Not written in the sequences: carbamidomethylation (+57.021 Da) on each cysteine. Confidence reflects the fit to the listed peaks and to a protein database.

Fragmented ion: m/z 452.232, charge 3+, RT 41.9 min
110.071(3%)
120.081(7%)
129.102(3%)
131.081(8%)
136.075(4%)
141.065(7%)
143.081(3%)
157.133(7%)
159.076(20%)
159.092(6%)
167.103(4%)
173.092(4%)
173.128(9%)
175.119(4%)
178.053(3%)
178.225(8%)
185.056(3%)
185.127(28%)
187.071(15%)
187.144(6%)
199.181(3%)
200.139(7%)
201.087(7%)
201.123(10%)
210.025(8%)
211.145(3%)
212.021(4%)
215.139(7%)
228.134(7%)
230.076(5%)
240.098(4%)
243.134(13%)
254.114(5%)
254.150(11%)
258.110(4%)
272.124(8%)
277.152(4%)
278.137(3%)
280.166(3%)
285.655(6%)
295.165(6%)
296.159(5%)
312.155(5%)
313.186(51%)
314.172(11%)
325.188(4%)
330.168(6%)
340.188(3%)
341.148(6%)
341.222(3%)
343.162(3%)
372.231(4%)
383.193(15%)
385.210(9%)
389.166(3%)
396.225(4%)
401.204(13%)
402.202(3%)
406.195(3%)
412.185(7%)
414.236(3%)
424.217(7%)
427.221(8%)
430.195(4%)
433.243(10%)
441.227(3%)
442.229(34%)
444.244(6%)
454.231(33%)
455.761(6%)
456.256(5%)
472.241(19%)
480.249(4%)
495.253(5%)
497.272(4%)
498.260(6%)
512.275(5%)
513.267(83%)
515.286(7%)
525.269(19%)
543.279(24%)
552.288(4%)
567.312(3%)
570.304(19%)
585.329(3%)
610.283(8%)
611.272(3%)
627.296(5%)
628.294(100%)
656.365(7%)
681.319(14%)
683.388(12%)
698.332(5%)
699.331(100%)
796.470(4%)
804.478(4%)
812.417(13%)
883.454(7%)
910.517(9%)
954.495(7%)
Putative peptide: ASLEAAIADAEQR[Label:13C(6)15N(4)] (confidence 99%)
Modifications: a heavy SILAC label on R13
Elemental formula: C49[13C]6H93N13[15N]4O22
Calculated mass: 1353.6764 Da
Explained intensity: 73%
Species: Homo sapiens
Measured neutral mass: 1353.674 Da
Peaks accounted for: y1 at 185.127, y2 at 313.186, y3 at 442.229, y4 at 513.267, y5 at 628.294, y6 at 699.331, y7 at 812.417, y8 at 883.454, y9 at 954.495, b2 at 159.076, b4 at 401.204, b5 at 472.241, b6 at 543.279, b7 at 656.365, y2-NH3 at 296.159, y3-H2O at 424.217, y4-H2O at 495.253, y5-H2O at 610.283, y5-NH3 at 611.272, y6-H2O at 681.319, b2-H2O at 141.065, b3-H2O at 254.150, b4-H2O at 383.193, b5-H2O at 454.231, b6-H2O at 525.269, a2 at 131.081, a5 at 444.244, a6 at 515.286, internal AA at 143.081, internal EA-CO at 173.092, internal SL-CO at 173.128, internal AD at 187.071, internal EA at 201.087, internal SL at 201.123, internal LE-CO at 215.139, internal EQ-H2O at 240.098, internal LE at 243.134, internal EAA-H2O at 254.114, internal EQ at 258.110, internal EAA at 272.124, internal SLE-H2O at 312.155, internal LEA at 314.172, internal SLE at 330.168, internal LEAA at 385.210

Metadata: The sample was obtained from Homo sapiens. Experimental condition: strain: PC-3; material: cells; extract: streptavidin pull-down of APEX-biotinylated proteins; silac mix: light empty-vector APEX control and heavy APEX-G3BP1. Protein digestion was performed with trypsin. The peptide ions were fragmented by HCD; the mass spectrometer was Orbitrap Fusion Lumos.